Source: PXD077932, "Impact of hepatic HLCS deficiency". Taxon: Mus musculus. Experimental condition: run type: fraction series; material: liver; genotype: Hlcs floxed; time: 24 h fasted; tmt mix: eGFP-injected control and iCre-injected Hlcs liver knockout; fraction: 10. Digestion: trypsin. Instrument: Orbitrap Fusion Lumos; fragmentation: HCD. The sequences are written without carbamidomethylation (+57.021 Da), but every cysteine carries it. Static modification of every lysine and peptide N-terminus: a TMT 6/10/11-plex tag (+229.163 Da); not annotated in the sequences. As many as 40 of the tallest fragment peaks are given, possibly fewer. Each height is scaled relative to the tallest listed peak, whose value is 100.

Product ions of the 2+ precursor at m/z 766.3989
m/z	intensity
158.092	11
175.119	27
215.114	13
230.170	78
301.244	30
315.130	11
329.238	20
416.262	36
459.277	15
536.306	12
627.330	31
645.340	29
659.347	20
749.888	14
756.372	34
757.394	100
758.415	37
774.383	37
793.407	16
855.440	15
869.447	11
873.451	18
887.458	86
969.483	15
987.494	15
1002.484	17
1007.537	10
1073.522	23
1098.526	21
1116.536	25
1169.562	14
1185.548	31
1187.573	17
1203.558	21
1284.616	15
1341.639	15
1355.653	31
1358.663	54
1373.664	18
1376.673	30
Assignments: y1-NH3 = 158.092 | y1 = 175.119 | y2-NH3 = 215.114 | intact tag = 230.170 | a1 = 301.244 | int. GGEA = 315.130 | b1 = 329.238 | y4 = 416.262 | b4-H2O = 627.330 | b4 = 645.340 | y7 = 659.347 | b5-H2O = 756.372 | parent-H2O++ = 757.394 | y8 = 758.415 | b5 = 774.383 | b6-H2O = 855.440 | y9-H2O = 869.447 | b6 = 873.451 | y9 = 887.458 | b8-H2O = 969.483 | b8 = 987.494 | y10 = 1002.484 | b9-H2O = 1098.526 | b9 = 1116.536 | b10-H2O = 1169.562 | y12-H2O = 1185.548 | b10 = 1187.573 | y12 = 1203.558
Call: VNSDEVGGEALGR
Certainty: near certain, 99%
Also possible: n/a
Chemical formula: C60[13C]4H107N18[15N]O24 | Bond coverage: 9 of 12 | Neutral mass: 1530.783 Da | Stretches of unproven order: N2-S3, L11-G12